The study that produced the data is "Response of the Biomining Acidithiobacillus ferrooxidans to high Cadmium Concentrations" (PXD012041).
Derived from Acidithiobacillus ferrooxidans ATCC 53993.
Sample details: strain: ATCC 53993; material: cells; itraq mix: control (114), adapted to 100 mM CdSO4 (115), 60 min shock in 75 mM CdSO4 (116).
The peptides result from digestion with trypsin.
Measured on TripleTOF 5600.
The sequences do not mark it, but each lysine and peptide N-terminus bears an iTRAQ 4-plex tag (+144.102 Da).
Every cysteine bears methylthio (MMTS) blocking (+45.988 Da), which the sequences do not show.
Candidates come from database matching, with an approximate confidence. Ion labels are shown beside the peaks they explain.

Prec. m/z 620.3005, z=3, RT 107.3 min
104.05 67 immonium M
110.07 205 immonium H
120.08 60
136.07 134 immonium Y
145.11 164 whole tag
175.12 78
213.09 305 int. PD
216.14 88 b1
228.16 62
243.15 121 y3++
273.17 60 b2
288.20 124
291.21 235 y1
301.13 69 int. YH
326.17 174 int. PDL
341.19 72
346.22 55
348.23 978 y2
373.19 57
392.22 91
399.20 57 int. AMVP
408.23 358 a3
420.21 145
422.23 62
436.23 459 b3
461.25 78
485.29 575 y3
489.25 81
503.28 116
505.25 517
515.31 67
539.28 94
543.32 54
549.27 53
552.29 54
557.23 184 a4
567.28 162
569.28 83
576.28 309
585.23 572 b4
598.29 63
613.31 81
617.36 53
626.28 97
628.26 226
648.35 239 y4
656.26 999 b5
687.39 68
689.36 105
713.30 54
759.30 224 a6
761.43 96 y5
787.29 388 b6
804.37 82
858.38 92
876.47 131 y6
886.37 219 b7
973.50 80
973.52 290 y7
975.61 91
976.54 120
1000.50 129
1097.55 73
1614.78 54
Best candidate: AGYCAMVPDLYHGK
Confidence: firm, 99%
PTMs: only the fixed ones
Formula: C77[13C]6H127N19[15N]2O21S3
Matched intensity: 65%
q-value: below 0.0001
Organism: Acidithiobacillus ferrooxidans
Precursor neutral mass: 1857.880 Da
Order not shown by the fragments: none